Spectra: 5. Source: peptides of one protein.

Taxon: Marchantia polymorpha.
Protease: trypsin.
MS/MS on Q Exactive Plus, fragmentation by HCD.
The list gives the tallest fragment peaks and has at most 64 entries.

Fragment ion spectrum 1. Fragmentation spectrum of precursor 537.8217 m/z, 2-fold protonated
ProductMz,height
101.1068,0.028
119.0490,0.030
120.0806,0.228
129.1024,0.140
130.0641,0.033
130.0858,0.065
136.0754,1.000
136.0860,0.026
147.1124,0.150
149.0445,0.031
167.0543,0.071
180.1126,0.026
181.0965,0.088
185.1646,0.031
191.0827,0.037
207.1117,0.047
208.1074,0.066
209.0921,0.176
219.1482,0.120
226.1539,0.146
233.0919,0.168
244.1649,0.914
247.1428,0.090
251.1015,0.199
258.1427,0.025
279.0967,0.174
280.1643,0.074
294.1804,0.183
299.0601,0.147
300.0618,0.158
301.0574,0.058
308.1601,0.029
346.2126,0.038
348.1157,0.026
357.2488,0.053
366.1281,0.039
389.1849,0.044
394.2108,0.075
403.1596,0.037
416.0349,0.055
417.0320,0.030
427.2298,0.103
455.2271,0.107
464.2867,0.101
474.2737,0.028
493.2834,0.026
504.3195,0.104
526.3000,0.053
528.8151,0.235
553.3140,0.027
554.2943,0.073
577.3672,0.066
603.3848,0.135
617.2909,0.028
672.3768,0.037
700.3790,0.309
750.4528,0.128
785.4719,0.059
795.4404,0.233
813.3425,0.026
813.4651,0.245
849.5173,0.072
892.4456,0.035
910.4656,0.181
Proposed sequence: QPVFVFIPK - 99%
Annotation: 101.1068 (K immonium), 120.0806 (F immonium), 129.1024 (y1-H2O), 130.0858 (y1-NH3), 147.1124 (y1), 208.1074 (b2-H2O), 209.0921 (b2-NH3), 219.1482 (int VF-CO), 226.1539 (y2-H2O), 244.1649 (y2), 247.1428 (int VF), 308.1601 (b3-NH3), 346.2126 (int VFV), 357.2488 (y3), 394.2108 (int FVF), 455.2271 (b4-NH3), 493.2834 (int VFVF), 504.3195 (y4), 528.8151 (precursor-H2O^2+), 553.3140 (b5-H2O), 554.2943 (b5-NH3), 603.3848 (y5), 700.3790 (b6-H2O), 750.4528 (y6), 813.4651 (b7-H2O), 849.5173 (y7)
Probably co-isolated: YDSMLGIFK, charge 2, m/z 537.27; its peaks: 279.0967 (b2), 294.1804 (y2), 366.1281 (b3), 464.2867 (y4), 577.3672 (y5), 795.4404 (y7), 910.4656 (y8)

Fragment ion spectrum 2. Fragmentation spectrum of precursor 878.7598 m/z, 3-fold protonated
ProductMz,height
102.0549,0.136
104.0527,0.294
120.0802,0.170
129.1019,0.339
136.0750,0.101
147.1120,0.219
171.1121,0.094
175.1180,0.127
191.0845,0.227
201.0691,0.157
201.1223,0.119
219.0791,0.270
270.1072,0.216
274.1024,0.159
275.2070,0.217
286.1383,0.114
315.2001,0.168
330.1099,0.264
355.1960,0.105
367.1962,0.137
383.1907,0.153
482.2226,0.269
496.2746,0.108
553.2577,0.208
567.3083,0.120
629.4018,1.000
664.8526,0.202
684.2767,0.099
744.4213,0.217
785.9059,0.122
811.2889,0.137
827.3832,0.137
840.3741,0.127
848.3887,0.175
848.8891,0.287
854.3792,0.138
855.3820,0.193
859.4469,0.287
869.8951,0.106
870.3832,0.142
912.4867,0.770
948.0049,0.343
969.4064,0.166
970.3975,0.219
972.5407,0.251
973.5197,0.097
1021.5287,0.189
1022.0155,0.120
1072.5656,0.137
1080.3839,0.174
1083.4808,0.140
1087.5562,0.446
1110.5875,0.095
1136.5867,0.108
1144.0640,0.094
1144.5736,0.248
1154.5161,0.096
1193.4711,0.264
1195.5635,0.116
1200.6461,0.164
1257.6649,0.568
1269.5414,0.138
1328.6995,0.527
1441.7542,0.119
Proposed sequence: MSEGSTM[Oxidation]APGDLIAGLDLDDPSAVKK - 99%
Annotation: 102.0549 (E immonium), 104.0527 (M immonium), 129.1019 (y1-H2O), 147.1120 (y1), 171.1121 (int GL), 191.0845 (a2), 201.0691 (b2-H2O), 219.0791 (b2), 270.1072 (int PGD), 274.1024 (int SEG), 275.2070 (y2), 286.1383 (int GDL), 315.2001 (y6^2+), 330.1099 (b3-H2O), 355.1960 (int PSAV), 383.1907 (int PGDL), 496.2746 (int PGDLI), 567.3083 (int PGDLIA), 629.4018 (y6), 664.8526 (y13^2+), 744.4213 (y7), 811.2889 (b8), 859.4469 (y8), 912.4867 (y18^2+), 948.0049 (y19^2+), 972.5407 (y9), 1021.5287 (y20^2+), 1080.3839 (b11), 1087.5562 (y10), 1144.0640 (y23^2+), 1144.5736 (y23^2+ iso1), 1193.4711 (b12), 1200.6461 (y11), 1257.6649 (y12), 1328.6995 (y13)

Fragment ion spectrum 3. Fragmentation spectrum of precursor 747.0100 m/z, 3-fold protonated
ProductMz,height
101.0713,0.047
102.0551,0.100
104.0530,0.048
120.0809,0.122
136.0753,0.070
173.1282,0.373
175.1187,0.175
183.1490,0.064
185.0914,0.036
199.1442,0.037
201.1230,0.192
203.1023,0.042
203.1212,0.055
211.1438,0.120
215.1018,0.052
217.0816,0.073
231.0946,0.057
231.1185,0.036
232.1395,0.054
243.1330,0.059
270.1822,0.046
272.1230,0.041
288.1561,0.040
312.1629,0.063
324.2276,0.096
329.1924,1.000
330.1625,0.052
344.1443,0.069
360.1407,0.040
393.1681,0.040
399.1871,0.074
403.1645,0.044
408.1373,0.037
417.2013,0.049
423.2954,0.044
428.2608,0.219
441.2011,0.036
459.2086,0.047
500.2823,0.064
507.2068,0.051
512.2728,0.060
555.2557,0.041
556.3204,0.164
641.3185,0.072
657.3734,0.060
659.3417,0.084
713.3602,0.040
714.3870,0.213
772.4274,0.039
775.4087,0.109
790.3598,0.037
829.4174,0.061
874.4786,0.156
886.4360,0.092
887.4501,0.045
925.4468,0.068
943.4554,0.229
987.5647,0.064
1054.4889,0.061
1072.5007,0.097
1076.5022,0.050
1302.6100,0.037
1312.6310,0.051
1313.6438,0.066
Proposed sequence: SLSELEMFTEEGGDGTQVPGR - 99%
Annotation: 101.0713 (Q immonium), 102.0551 (E immonium), 104.0530 (M immonium), 120.0809 (F immonium), 173.1282 (a2), 175.1187 (y1), 201.1230 (b2), 217.0816 (int SE), 232.1395 (y2), 243.1330 (int EL), 288.1561 (b3), 312.1629 (y3-NH3), 329.1924 (y3), 360.1407 (int TEE), 399.1871 (b4-H2O), 417.2013 (b4), 428.2608 (y4), 459.2086 (int SELE), 507.2068 (int FTEE), 512.2728 (b5-H2O), 556.3204 (y5), 641.3185 (b6-H2O), 657.3734 (y6), 714.3870 (y7), 790.3598 (b7), 829.4174 (y8), 886.4360 (y9), 925.4468 (y10-H2O), 943.4554 (y10), 1054.4889 (y11-H2O), 1072.5007 (y11), 1076.5022 (y20^2+), 1302.6100 (y13)

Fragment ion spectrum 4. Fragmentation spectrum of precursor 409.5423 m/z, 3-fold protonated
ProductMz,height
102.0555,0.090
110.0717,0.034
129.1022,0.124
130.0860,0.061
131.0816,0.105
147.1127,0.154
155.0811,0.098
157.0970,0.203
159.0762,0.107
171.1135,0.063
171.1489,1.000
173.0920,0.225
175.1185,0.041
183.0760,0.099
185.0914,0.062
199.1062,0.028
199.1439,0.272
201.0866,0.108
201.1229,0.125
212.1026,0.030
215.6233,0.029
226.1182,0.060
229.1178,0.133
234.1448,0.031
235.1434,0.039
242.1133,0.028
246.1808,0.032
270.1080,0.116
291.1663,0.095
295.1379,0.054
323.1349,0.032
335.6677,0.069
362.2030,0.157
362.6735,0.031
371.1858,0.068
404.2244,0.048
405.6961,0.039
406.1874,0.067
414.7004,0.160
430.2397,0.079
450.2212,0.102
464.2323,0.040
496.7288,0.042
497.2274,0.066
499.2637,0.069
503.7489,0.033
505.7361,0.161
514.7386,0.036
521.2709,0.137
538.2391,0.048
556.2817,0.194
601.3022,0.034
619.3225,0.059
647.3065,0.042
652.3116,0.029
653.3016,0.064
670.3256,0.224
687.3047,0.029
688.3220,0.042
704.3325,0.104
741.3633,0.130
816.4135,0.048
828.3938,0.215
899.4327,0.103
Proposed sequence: VVEASANGHAGSK - 99%
Annotation: 102.0555 (E immonium), 110.0717 (H immonium), 129.1022 (y1-H2O), 130.0860 (y1-NH3), 131.0816 (int AS-CO), 147.1127 (y1), 159.0762 (int AS), 171.1489 (a2), 173.0920 (y4-NH3^2+), 183.0760 (int EA-H2O), 199.1439 (b2), 201.0866 (int EA), 201.1229 (int VE-CO), 229.1178 (int VE), 234.1448 (y2), 291.1663 (y3), 335.6677 (y7^2+), 362.2030 (y4), 362.6735 (y8-NH3^2+), 371.1858 (y8^2+), 405.6961 (y9-H2O^2+), 406.1874 (y9-NH3^2+), 414.7004 (y9^2+), 450.2212 (y10^2+), 499.2637 (y5), 505.7361 (y11-H2O^2+), 514.7386 (y11^2+), 556.2817 (y6), 652.3116 (y7-H2O), 653.3016 (y7-NH3), 670.3256 (y7), 741.3633 (y8), 828.3938 (y9), 899.4327 (y10)

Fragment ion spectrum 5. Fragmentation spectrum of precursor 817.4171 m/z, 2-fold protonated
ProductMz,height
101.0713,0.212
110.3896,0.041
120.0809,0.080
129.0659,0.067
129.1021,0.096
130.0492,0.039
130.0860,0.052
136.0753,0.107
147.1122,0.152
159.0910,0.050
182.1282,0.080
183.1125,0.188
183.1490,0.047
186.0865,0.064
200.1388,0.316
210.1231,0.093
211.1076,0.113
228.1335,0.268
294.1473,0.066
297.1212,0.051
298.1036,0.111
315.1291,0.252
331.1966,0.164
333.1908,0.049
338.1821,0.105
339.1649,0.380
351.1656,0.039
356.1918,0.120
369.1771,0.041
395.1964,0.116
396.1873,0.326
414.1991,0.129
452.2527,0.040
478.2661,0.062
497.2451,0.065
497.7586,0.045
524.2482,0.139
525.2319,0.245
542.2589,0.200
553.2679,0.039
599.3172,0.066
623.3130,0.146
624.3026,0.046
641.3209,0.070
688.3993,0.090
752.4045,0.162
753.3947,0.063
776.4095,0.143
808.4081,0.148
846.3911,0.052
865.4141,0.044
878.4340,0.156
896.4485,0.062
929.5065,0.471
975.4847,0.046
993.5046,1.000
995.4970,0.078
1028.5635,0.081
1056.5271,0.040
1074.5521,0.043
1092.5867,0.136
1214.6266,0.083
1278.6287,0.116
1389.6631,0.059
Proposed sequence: QVQGEVPGSPIFTM[Oxidation]K - 99%
Annotation: 101.0713 (a1), 120.0809 (F immonium), 129.1021 (y1-H2O), 130.0860 (y1-NH3), 147.1122 (y1), 186.0865 (int QG), 200.1388 (a2), 210.1231 (b2-H2O), 211.1076 (b2-NH3), 228.1335 (b2), 294.1473 (y2), 297.1212 (int QGE-H2O), 315.1291 (int QGE), 331.1966 (y3-CH4SO), 338.1821 (b3-H2O), 339.1649 (b3-NH3), 356.1918 (b3), 395.1964 (y3), 396.1873 (b4-NH3), 414.1991 (int VQGE), 452.2527 (int PGSPI), 478.2661 (y4-CH4SO), 524.2482 (b5-H2O), 525.2319 (b5-NH3), 542.2589 (b5), 599.3172 (int PGSPIF), 623.3130 (b6-H2O), 624.3026 (b6-NH3), 641.3209 (b6), 688.3993 (y6-CH4SO), 752.4045 (y6), 753.3947 (y14^2+), 808.4081 (precursor-H2O^2+), 865.4141 (b9-NH3), 878.4340 (y8-H2O), 896.4485 (y8), 929.5065 (y9-CH4SO), 975.4847 (y9-H2O), 993.5046 (y9), 1074.5521 (b11-H2O), 1092.5867 (b11), 1278.6287 (y12), 1389.6631 (y13-NH3)

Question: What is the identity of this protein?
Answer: Uncharacterized protein (AXG93_399s1250, A0A176WL04).